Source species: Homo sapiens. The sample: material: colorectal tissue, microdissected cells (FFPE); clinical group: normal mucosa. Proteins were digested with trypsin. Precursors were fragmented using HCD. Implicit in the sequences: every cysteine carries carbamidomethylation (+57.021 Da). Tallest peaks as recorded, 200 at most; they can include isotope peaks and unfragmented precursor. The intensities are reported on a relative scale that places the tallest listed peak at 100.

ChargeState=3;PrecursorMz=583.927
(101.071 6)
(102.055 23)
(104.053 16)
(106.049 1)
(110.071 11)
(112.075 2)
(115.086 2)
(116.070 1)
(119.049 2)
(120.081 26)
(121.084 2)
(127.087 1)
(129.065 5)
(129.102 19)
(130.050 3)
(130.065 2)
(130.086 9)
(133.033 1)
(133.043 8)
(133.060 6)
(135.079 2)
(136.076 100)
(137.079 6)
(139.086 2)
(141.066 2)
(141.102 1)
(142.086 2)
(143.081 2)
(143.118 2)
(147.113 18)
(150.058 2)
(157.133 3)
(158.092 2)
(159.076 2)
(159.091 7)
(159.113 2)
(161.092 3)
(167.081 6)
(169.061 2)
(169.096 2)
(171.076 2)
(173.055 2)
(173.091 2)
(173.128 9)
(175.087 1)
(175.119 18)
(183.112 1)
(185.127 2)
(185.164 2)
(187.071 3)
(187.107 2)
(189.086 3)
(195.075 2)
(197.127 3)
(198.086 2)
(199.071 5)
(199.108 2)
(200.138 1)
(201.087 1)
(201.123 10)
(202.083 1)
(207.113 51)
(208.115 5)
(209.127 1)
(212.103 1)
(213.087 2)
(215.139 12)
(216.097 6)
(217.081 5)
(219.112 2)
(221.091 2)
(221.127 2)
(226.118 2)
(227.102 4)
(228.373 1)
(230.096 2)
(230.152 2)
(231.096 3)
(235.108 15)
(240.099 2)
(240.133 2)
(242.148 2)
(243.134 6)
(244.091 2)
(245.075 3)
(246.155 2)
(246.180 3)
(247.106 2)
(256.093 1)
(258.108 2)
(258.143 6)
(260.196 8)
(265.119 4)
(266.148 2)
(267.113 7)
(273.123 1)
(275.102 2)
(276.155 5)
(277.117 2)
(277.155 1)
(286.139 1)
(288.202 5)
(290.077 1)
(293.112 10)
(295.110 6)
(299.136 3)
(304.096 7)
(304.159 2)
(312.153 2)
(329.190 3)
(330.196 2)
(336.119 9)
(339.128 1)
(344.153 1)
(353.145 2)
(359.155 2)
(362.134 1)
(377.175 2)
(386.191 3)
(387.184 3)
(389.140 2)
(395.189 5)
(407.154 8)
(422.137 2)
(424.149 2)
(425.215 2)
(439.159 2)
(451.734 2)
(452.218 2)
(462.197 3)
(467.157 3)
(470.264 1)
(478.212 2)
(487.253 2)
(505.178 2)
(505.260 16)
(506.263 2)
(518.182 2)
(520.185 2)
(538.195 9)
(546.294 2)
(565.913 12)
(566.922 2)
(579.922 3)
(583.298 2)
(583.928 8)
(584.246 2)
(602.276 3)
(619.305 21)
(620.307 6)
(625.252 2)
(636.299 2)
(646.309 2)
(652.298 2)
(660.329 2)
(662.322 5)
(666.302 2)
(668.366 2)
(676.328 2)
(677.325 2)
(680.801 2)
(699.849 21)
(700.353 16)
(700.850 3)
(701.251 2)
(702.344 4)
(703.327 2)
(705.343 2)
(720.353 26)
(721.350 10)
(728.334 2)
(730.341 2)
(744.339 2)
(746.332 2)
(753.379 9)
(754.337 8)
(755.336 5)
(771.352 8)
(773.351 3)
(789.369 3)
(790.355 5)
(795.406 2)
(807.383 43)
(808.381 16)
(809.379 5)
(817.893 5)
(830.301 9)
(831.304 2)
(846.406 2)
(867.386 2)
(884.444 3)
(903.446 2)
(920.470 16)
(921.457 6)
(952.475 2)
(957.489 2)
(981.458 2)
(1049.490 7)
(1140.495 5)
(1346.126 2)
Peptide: AYGDMYELSTNTQEK
Confidence: 0.99
Backbone bonds with an ion: 11 of 14
Protein's organism: Homo sapiens
Observed mass: 1748.759 Da
Order not shown by the fragments: A1-Y2, G3-D4, T12-Q13
Identified fragments:
147.113 y1
276.155 y2
505.260 y4
619.305 y5
720.353 y6
807.383 y7
920.470 y8
235.108 b2
407.154 b4
538.195 b5
701.251 b6
830.301 b7
129.102 y1-18
130.086 y1-17
258.143 y2-18
387.184 y3-17
487.253 y4-18
602.276 y5-17
702.344 y6-18
703.327 y6-17
789.369 y7-18
790.355 y7-17
395.189 y7-18^2
903.446 y8-17
451.734 y8-18^2
389.140 b4-18
520.185 b5-18
207.113 a2
583.928 p^3
161.092 internal-ST-28
171.076 internal-ST-18
173.055 internal-GD
173.128 internal-LS-28
183.112 internal-LS-18
189.086 internal-ST
198.086 internal-TN-18
201.123 internal-LS
215.139 internal-EL-28
216.097 internal-TN
221.091 internal-YG
240.099 internal-QE-18
243.134 internal-EL
258.108 internal-QE
265.119 internal-YE-28
267.113 internal-MY-28
275.102 internal-YE-18
293.112 internal-YE
295.110 internal-MY
304.096 internal-GDM
336.119 internal-YGD
344.153 internal-NTQ
359.155 internal-TQE
467.157 internal-YGDM
101.071 Q immonium
102.055 E immonium
104.053 M immonium
136.076 Y immonium
137.079 Y immonium iso1
208.115 a2 iso1
506.263 y4 iso1
620.307 y5 iso1
721.350 y6 iso1
808.381 y7 iso1
809.379 y7 iso2
831.304 b7 iso1